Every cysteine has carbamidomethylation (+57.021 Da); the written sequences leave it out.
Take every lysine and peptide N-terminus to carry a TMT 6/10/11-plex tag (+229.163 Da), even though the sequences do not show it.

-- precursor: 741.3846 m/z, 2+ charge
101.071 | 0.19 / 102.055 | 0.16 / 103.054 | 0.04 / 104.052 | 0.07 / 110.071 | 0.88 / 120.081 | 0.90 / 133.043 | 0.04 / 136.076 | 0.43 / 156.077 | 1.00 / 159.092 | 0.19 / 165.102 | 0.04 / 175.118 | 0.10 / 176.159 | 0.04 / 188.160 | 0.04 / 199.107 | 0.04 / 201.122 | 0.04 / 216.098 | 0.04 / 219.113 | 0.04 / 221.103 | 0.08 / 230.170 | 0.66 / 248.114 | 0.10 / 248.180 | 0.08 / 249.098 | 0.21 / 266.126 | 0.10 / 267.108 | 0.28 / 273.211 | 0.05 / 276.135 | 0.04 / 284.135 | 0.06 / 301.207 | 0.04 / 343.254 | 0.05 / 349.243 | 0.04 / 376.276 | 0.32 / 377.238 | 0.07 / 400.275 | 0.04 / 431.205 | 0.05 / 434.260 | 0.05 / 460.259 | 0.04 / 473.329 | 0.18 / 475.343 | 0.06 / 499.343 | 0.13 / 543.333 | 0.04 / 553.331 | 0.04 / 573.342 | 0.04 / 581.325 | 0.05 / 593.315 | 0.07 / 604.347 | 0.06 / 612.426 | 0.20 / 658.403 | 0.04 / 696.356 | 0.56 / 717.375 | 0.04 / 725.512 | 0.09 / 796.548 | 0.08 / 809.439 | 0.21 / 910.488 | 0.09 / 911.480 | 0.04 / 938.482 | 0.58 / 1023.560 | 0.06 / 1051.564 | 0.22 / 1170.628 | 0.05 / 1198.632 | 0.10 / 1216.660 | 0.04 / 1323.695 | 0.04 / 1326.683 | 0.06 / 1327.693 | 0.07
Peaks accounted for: 156.08: y1, 284.14: y2, 431.21: y3, 377.24: b1, 434.26: b2, 581.33: b3, 696.36: b4, 809.44: b5, 938.48: b6, 1051.56: b7, 1198.63: b8, 1326.68: b9, 266.13: y2-H2O, 267.11: y2-NH3, 349.24: a1, 553.33: a3, 910.49: a6, 276.14: internal FQ, 101.07: Q immonium, 102.06: E immonium, 110.07: H immonium, 120.08: F immonium, 230.17: cleaved tag, 1327.69: b9 13C
Likeliest peptide: FGFDIELFQH
Probability: 0.99
Alternatives: none close
Modifications: only the fixed ones | Chemical formula: C69[13C]4H101N14[15N]O18 | Theoretical neutral mass: 1480.7554 Da | Precursor mass error: -0.5 ppm | Matched intensity: 66% | Cleavages seen: 9 of 9 | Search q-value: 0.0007 | Specificity: one end was not made by the enzyme | Order not fixed by the main ion series: none

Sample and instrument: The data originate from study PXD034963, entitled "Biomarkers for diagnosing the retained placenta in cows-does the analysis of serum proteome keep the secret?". Organism: Bos taurus. The study asked whether the serum proteome of dairy cows reveals biomarkers of retained placenta. Serum collected 12-24 h after calving from 9 cows with retained placenta and 6 with physiologic puerperium was compared by TMT-labelled LC-MS/MS, with each run holding five samples plus a pooled internal standard. Sample details: material: serum; time: 12-24 h after calving; mixed groups: retained placenta and physiologic puerperium samples plus pooled internal standard. The enzyme used for digestion was trypsin. Measured on Q Exactive.